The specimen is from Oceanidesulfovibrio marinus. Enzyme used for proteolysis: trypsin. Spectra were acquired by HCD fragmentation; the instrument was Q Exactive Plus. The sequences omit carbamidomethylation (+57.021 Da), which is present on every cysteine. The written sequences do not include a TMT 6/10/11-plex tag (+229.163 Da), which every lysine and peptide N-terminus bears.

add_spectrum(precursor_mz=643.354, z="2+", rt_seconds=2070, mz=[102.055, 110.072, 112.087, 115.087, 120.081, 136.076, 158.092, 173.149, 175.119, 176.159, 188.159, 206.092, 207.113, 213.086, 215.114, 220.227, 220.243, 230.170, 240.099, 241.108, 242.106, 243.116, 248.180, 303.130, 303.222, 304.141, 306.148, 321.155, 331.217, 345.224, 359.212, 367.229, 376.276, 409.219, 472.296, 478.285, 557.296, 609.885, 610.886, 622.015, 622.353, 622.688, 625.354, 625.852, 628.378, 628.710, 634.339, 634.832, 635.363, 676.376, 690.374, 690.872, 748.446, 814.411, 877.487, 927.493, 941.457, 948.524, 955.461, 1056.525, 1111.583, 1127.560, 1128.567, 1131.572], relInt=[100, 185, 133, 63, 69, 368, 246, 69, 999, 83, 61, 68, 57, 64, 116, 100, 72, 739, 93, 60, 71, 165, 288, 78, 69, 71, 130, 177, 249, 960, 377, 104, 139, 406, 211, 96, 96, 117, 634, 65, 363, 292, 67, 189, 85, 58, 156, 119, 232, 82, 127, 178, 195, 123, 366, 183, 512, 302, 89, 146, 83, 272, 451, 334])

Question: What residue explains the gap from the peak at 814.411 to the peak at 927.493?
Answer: The two peaks differ by 113.082; this matches leucine or isoleucine (L/I), residue mass 113.084.

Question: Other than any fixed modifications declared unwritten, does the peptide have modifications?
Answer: No.

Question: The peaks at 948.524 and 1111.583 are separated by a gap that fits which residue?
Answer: For a gap of 163.059, the match is tyrosine (Y), with residue mass 163.063.

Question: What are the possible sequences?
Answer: EIYLEAYR (prob. 99%)

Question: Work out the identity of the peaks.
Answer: immonium E = 102.055, immonium R-NH3 = 112.087, immonium Y = 136.076, y1-NH3 = 158.092, y1 = 175.119, cleaved tag = 230.170, y2-NH3 = 321.155, a1 = 331.217, b1 = 359.212, y3 = 409.219, b2 = 472.296, b3 = 635.363, b4 = 748.446, y6 = 814.411, b5 = 877.487, y7 = 927.493, b6 = 948.524, b7 = 1111.583
Probable second peptide in the scan: TFFNSDIGR (2+), giving y3 = 345.224, b2 = 478.285, b3 = 625.354, b6 = 941.457, y8 = 955.461